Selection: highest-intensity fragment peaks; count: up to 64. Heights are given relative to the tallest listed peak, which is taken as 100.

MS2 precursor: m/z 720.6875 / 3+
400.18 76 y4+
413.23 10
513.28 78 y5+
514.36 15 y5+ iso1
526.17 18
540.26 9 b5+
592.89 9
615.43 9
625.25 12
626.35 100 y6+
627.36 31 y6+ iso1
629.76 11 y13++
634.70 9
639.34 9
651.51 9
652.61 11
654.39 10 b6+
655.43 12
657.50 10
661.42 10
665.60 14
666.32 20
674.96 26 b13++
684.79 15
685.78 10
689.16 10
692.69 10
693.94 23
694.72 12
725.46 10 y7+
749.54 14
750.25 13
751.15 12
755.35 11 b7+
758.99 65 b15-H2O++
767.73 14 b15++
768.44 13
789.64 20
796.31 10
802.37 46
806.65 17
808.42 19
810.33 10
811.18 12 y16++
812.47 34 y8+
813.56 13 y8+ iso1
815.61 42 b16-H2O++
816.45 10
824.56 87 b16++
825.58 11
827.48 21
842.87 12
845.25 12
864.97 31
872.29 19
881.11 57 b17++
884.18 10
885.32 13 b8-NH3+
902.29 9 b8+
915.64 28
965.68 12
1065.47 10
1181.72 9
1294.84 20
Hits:
* SFM(+15.99)SANTFGNAGFSVLLPGAR	90%
Elemental formula: C96H146N26O29S
Theoretical neutral mass: 2159.0470 Da
Precursor error: -2.9 ppm
Matched intensity: 54%
Backbone bonds with an ion: 9 of 20
Precursor neutral mass: 2159.041 Da

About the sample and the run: The study covers Mus musculus and Rattus norvegicus. Recorded for this sample: material: brain membrane fraction; treatment: affinity purification with anti-GBRG2; method: Orbitrap Elite, CID top10. Enzymatic digestion was performed using trypsin. MS2 resolution: low (0.5 m/z tolerance).